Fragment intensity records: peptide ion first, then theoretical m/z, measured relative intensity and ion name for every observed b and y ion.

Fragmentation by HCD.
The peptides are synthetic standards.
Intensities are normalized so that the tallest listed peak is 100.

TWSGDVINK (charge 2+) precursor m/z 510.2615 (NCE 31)
147.113;4 (y1+)
261.156;24 (y2+)
288.134;29 (b2+)
374.240;13 (y3+)
375.166;1 (b3+)
459.738;1 (y8++)
473.308;9 (y4+)
588.335;3 (y5+)
645.357;12 (y6+)
732.389;100 (y7+)
918.468;3 (y8+)

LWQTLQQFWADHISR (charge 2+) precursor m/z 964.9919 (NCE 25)
175.119;14 (y1+)
262.151;37 (y2+)
300.171;35 (b2+)
375.235;16 (y3+)
428.229;20 (b3+)
512.294;43 (y4+)
627.321;17 (y5+)
642.361;14 (b5+)
698.358;63 (y6+)
751.381;35 (y12++)
815.410;90 (y13++)
884.437;64 (y7+)
908.450;53 (y14++)
1031.506;69 (y8+)
1045.547;10 (b8+)
1159.564;77 (y9+)
1287.623;100 (y10+)
1400.707;43 (y11+)
1501.755;66 (y12+)
1629.813;12 (y13+)
1667.833;16 (b13+)

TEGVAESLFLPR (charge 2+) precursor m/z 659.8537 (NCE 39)
175.119;70 (y1+)
231.098;84 (b2+)
272.172;48 (y2+)
288.119;100 (b3+)
385.256;20 (y3+)
387.187;6 (b4+)
532.324;22 (y4+)
645.408;14 (y5+)
732.440;54 (y6+)
861.483;35 (y7+)
932.520;92 (y8+)
1031.588;9 (y9+)
1088.610;52 (y10+)
1217.652;2 (y11+)

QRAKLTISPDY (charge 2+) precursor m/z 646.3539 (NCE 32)
182.081;16 (y1+)
297.108;18 (y2+)
394.161;100 (y3+)
449.777;7 (b8++)
481.193;36 (y4+)
484.299;5 (b4+)
498.303;5 (b9++)
555.817;28 (b10++)
597.383;6 (b5+)
698.431;13 (b6+)
811.515;40 (b7+)
898.547;62 (b8+)

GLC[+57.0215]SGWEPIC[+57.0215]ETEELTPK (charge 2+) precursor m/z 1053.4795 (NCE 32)
147.113;4 (y1+)
171.113;7 (b2+)
244.166;40 (y2+)
331.143;30 (b3+)
345.213;22 (y3+)
418.175;2 (b4+)
458.297;5 (y4+)
475.197;5 (b5+)
587.340;8 (y5+)
658.824;10 (y11++)
661.276;14 (b6+)
716.383;6 (y6+)
790.319;21 (b7+)
817.430;12 (y7+)
946.473;9 (y8+)
1106.503;19 (y9+)
1219.588;2 (y10+)
1316.640;100 (y11+)
1445.683;23 (y12+)
1631.762;2 (y13+)
1688.784;4 (y14+)

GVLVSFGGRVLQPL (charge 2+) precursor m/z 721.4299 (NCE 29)
132.102;3 (y1+)
157.097;7 (b2+)
229.155;100 (y2+)
270.181;49 (b3+)
357.213;10 (y3+)
369.250;8 (b4+)
456.282;7 (b5+)
586.843;1 (y11++)
603.350;2 (b6+)
607.356;2 (b12++)
655.883;2 (b13++)
717.393;1 (b8+)
782.488;5 (y7+)
839.510;27 (y8+)
873.494;2 (b9+)
972.562;3 (b10+)
986.578;40 (y9+)
1073.610;53 (y10+)
1085.647;12 (b11+)
1172.679;11 (y11+)
1213.705;61 (b12+)
1285.763;1 (y12+)

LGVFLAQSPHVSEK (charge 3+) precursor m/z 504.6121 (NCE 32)
147.113;11 (y1+)
171.113;32 (b2+)
270.181;29 (b3+)
276.155;3 (y2+)
300.161;3 (y5++)
348.687;6 (y6++)
363.187;26 (y3+)
392.203;7 (y7++)
417.250;12 (b4+)
456.233;10 (y8++)
462.256;15 (y4+)
491.751;45 (y9++)
530.334;2 (b5+)
548.293;43 (y10++)
599.315;16 (y5+)
621.828;30 (y11++)
671.362;3 (y12++)
696.367;70 (y6+)
699.872;7 (y13++)
783.400;80 (y7+)
911.458;39 (y8+)
982.495;100 (y9+)
1095.579;16 (y10+)
1242.648;3 (y11+)

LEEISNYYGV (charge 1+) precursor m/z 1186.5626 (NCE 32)
175.108;1 (y2+)
243.134;58 (b2+)
338.171;16 (y3+)
372.177;100 (b3+)
485.261;16 (b4+)
501.234;3 (y4+)
686.336;7 (b6+)
849.399;31 (b7+)
1012.462;2 (b8+)

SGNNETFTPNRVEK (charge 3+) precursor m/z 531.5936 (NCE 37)
145.061;23 (b2+)
147.113;14 (y1+)
259.104;7 (b3+)
276.155;4 (y2+)
371.714;41 (y6++)
373.147;3 (b4+)
375.224;2 (y3+)
422.238;21 (y7++)
495.772;10 (y8++)
502.189;3 (b5+)
531.325;4 (y4+)
546.296;12 (y9++)
603.237;1 (b6+)
610.817;5 (y10++)
645.368;8 (y5+)
659.313;4 (b12++)
667.839;4 (y11++)
724.860;2 (y12++)
742.421;100 (y6+)
753.371;2 (y13++)
843.468;33 (y7+)
990.537;17 (y8+)
1091.584;11 (y9+)
1220.627;2 (y10+)

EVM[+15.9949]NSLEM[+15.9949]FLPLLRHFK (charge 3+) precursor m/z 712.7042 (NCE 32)
147.113;12 (y1+)
229.118;9 (b2+)
294.181;11 (y2+)
376.154;2 (b3+)
431.240;6 (y3+)
455.785;33 (y7++)
512.327;3 (y8++)
585.861;2 (y9++)
587.341;10 (y4+)
659.379;14 (y10++)
700.425;5 (y5+)
723.900;22 (y11++)
780.442;18 (y12++)
823.958;23 (y13++)
880.979;34 (y14++)
910.562;100 (y7+)
954.497;15 (y15++)
1023.646;9 (y8+)
1170.715;9 (y9+)

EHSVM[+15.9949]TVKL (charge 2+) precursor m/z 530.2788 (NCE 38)
132.102;9 (y1+)
260.197;87 (y2+)
267.109;100 (b2+)
300.626;5 (b5++)
351.150;1 (b6++)
354.141;26 (b3+)
359.265;7 (y3+)
453.209;18 (b4+)
460.313;8 (y4+)
464.731;4 (b8++)
465.758;11 (y8++)
600.245;19 (b5+)
607.348;7 (y5+)
701.292;15 (b6+)
706.417;6 (y6+)
793.449;21 (y7+)
800.361;5 (b7+)

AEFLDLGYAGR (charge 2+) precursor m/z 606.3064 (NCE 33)
175.119;5 (y1+)
201.087;70 (b2+)
232.140;7 (y2+)
303.178;10 (y3+)
348.155;39 (b3+)
376.190;25 (y7++)
466.241;14 (y4+)
523.262;82 (y5+)
576.266;5 (b5+)
636.346;63 (y6+)
751.373;100 (y7+)
864.457;42 (y8+)
1011.526;32 (y9+)

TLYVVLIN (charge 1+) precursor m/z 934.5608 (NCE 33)
133.061;3 (y1+)
215.139;36 (b2+)
246.145;11 (y2+)
359.229;2 (y3+)
378.202;100 (b3+)
458.297;4 (y4+)
477.271;84 (b4+)
576.339;42 (b5+)
689.423;17 (b6+)